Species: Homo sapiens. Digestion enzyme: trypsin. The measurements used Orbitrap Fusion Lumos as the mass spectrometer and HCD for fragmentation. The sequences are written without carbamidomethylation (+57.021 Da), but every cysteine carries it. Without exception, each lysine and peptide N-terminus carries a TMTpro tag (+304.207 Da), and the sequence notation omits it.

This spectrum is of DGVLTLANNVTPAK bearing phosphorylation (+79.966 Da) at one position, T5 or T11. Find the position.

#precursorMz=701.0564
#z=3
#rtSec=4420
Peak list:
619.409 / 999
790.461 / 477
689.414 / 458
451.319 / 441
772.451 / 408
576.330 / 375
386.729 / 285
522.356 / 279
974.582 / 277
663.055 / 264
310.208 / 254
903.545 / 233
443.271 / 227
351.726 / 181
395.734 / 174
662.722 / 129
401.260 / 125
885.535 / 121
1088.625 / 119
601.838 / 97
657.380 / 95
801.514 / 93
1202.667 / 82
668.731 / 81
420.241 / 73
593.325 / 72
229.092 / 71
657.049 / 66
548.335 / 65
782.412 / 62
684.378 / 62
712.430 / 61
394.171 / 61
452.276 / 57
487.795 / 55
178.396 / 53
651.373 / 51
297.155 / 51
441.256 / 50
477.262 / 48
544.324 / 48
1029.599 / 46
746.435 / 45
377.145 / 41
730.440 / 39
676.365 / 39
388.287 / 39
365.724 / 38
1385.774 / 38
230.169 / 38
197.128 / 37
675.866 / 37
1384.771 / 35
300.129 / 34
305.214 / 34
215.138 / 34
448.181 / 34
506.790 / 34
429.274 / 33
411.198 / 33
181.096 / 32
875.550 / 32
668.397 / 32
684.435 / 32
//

A modification at T11 accounts for b5 at 790.461, b6 at 903.545 and b7 at 974.582, whereas one at T5 does not. T11 is the site: DGVLTLANNVT[Phospho]PAK.

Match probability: 99%
Interpreted peaks:
m/z 197.128: int. LT-18
m/z 215.138: int. LT
m/z 229.092: int. NN
m/z 300.129: int. ANN
m/z 305.214: tag ion
m/z 310.208: y3(2+)
m/z 351.726: y4-98(2+)
m/z 401.260: y5-98(2+)
m/z 420.241: b1
m/z 451.319: y1
m/z 477.262: b2
m/z 522.356: y2
m/z 548.335: a3
m/z 576.330: b3
m/z 619.409: y3
m/z 668.397: precursor-98(3+)
m/z 689.414: b4
m/z 772.451: b5-18
m/z 782.412: y4-18
m/z 790.461: b5
m/z 801.514: y5-98
m/z 875.550: a6
m/z 885.535: b6-18
m/z 903.545: b6
m/z 974.582: b7
m/z 1029.599: y7-98
m/z 1088.625: b8
m/z 1202.667: b9
m/z 1384.771: b11-98
m/z 1385.774: b11-98 isotope